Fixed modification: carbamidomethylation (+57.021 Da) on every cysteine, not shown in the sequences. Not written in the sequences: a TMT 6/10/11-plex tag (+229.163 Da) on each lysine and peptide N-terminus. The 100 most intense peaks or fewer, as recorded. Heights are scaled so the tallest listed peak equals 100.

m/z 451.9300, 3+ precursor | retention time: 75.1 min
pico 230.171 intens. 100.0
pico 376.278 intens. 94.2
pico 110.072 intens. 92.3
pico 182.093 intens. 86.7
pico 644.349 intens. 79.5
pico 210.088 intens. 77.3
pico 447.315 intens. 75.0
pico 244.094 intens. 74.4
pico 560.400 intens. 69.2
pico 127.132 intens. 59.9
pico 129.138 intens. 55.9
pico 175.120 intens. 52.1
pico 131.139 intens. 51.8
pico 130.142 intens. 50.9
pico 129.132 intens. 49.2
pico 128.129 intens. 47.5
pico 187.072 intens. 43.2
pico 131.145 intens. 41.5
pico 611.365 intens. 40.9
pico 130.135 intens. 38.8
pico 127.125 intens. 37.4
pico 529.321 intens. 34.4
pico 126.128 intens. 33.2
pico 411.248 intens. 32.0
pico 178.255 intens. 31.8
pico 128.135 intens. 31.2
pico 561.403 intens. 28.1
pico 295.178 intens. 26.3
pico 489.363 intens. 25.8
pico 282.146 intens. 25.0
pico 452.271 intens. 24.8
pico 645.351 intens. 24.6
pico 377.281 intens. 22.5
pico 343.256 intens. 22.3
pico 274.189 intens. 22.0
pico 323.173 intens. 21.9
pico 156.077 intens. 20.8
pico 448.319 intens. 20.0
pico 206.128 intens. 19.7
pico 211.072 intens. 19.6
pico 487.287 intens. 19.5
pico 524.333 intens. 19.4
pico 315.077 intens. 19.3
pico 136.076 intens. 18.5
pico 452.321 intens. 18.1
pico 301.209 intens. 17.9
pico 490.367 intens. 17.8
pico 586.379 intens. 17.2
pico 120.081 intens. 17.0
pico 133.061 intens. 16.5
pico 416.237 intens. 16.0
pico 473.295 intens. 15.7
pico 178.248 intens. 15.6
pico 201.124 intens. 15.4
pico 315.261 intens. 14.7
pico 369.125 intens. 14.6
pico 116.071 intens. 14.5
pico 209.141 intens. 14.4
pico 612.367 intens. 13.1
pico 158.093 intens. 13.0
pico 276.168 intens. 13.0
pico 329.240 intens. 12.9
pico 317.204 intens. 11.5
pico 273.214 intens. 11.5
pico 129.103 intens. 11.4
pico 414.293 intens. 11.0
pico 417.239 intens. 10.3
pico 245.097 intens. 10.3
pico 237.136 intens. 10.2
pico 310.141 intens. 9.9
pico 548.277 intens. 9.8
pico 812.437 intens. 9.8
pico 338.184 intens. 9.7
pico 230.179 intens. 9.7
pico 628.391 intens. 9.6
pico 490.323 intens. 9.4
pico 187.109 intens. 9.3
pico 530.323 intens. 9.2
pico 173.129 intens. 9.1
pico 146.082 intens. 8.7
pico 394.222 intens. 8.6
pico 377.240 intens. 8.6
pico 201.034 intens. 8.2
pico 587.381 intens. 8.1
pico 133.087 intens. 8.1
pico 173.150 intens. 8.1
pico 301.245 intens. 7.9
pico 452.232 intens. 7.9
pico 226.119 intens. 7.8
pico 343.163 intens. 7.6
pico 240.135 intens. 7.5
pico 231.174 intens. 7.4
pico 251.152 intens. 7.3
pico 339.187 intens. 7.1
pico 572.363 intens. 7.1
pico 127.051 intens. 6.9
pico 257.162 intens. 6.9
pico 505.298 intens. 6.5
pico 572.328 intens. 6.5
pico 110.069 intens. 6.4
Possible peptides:
1. ALN(+0.98)DVSLHVR (prob. 99%)
Molecular formula: C56[13C]4H101N16[15N]O18 | Monoisotopic mass: 1352.7615 Da | Error: +4.9 ppm | Protein match: Oligopeptide/dipeptide ABC transporter, ATPase subunit (Dhaf_3018, B8FZY0) | Position in protein: 24-33 | Organism: Desulfitobacterium hafniense | Residues the ladder does not order: none
Peak annotations: [(230.171, "intact tag"), (110.072, "imm H"), (644.349, "b4"), (127.132, "tag reporter"), (129.138, "tag reporter"), (175.120, "y1"), (131.139, "tag reporter"), (130.142, "tag reporter"), (129.132, "tag reporter"), (128.129, "tag reporter"), (131.145, "tag reporter"), (611.365, "y5"), (130.135, "tag reporter"), (127.125, "tag reporter"), (529.321, "b3"), (126.128, "tag reporter"), (411.248, "y3"), (128.135, "tag reporter"), (645.351, "b4 iso1"), (274.189, "y2"), (206.128, "y3 2+"), (524.333, "y4"), (301.209, "b1"), (612.367, "y5 iso1"), (158.093, "y1-NH3"), (273.214, "a1"), (414.293, "b2"), (812.437, "b6-H2O"), (338.184, "internal SLH"), (530.323, "b3 iso1"), (394.222, "y3-NH3"), (231.174, "intact tag iso1"), (257.162, "y2-NH3")]

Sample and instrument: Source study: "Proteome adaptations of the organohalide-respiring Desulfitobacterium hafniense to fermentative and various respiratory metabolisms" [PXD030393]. Sample organism: Desulfitobacterium hafniense DCB-2. Sample details: strain: DCB-2; material: cells; extract: OFF-Gel peptide fraction; fraction: 05. Proteins were proteolysed with trypsin. Data were collected with HCD fragmentation on Orbitrap Fusion Lumos.